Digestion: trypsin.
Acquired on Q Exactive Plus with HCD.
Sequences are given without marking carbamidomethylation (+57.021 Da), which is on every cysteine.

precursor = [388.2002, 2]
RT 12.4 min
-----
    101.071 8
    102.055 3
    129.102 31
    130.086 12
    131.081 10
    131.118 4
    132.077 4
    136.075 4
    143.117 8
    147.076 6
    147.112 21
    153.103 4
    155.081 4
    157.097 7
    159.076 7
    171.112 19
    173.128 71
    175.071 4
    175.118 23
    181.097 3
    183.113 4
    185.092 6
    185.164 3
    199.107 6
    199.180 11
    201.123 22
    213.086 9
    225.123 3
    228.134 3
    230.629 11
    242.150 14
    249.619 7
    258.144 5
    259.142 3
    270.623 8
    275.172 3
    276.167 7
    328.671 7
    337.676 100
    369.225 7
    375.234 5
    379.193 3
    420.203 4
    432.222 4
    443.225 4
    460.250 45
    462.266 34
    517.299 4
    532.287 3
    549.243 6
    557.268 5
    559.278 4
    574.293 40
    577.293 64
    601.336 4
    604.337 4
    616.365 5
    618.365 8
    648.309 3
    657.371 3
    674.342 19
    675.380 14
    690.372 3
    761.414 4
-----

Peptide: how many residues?
Its length is 7 residues.

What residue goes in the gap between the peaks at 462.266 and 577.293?
The step is 115.027; aspartate (D) has residue mass 115.027 and matches it.

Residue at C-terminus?
That is arginine (R).

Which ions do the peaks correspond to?
171.112 [a2] | 175.118 [y1] | 181.097 [b2-H2O] | 199.107 [b2] | 328.671 [y6-H2O^2+] | 337.676 [y6^2+] | 375.234 [y3] | 379.193 [p-H2O^2+] | 462.266 [y4] | 559.278 [y5-H2O] | 577.293 [y5] | 674.342 [y6]

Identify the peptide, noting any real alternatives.
TPDSSIR - 0.99